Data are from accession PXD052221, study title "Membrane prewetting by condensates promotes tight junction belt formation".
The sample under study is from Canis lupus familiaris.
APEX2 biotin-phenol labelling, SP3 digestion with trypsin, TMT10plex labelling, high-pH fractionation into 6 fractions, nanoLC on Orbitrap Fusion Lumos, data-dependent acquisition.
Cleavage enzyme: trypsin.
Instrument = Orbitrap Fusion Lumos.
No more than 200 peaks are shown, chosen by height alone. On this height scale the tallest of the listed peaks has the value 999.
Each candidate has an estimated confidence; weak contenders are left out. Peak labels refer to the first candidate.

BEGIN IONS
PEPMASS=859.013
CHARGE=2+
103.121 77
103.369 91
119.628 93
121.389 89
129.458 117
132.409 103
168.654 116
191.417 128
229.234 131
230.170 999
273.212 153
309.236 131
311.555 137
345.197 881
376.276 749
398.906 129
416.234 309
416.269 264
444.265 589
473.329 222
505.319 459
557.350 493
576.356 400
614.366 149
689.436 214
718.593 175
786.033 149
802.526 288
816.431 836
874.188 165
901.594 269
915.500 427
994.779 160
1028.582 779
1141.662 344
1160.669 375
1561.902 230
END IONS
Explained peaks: 230.170 = intact tag, 345.197 = b1, 376.276 = y1, 416.269 = a2, 444.265 = b2, 505.319 = y2, 557.350 = b3, 576.356 = y3, 614.366 = b4, 689.436 = y4, 802.526 = y5, 816.431 = b6, 901.594 = y6, 915.500 = b7, 1028.582 = b8, 1141.662 = b9, 1160.669 = y9
What it could be: {"(tmt)-DVIGSDVLLAEK(tmt)": 0.99}
PTMs: a TMT 6/10/11-plex tag on the N-terminus and a TMT 6/10/11-plex tag on K12
Chemical formula: C71[13C]8H135N15[15N]2O24
Stretches of unproven order: S5-D6